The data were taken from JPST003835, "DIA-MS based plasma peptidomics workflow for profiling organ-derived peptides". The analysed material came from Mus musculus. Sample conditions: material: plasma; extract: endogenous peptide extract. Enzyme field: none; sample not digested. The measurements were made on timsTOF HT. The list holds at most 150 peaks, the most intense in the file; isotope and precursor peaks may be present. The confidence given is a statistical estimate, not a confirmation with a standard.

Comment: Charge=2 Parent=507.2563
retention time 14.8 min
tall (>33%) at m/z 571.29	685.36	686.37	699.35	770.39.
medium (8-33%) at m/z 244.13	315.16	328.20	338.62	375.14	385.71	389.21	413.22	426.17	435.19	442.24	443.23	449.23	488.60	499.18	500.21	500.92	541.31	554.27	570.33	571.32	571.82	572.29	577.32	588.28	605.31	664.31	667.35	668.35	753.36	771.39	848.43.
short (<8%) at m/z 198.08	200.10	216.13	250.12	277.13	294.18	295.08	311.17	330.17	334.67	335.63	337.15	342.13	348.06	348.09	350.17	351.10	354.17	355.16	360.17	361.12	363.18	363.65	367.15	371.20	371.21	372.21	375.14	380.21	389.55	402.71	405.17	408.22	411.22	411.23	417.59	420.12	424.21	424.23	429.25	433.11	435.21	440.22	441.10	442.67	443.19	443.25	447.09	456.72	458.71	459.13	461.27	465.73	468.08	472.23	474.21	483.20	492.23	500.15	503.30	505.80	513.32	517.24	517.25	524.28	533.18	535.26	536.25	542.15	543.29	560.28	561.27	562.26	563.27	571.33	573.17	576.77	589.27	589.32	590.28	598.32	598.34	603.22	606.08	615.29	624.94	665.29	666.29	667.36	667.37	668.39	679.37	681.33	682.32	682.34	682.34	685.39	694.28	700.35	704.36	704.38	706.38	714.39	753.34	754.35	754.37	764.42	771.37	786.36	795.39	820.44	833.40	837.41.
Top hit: SGVAQKNYF
Conf.: confident
Other candidates: none in contention
Mods: none
Mass error: +0.2 ppm
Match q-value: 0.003
Species: Mus musculus
Observed mass: 1012.498 Da
Order taken from the database: S1-V3
Marked peaks: int. AQ = 200.10 | a3 = 216.13 | b3 = 244.13 | b4 = 315.16 | int. AQK = 328.20 | b7-NH3^2 = 334.67 | y5^2 = 350.17 | int. QKN = 371.20 | y3-NH3 = 426.17 | int. AQKN = 442.24 | y3 = 443.19 | b5 = 443.23 | y4-NH3 = 554.27 | y4 = 571.29 | b6 = 571.32 | b7-H2O = 667.35 | b7-NH3 = 668.35 | y5-NH3 = 682.32 | b7 = 685.36 | b7 M+1 = 686.37 | y5 = 699.35 | y5 M+1 = 700.35 | y6-NH3 = 753.36 | y6-NH3 M+1 = 754.35 | y6 = 770.39 | y6 M+1 = 771.39 | b8 = 848.43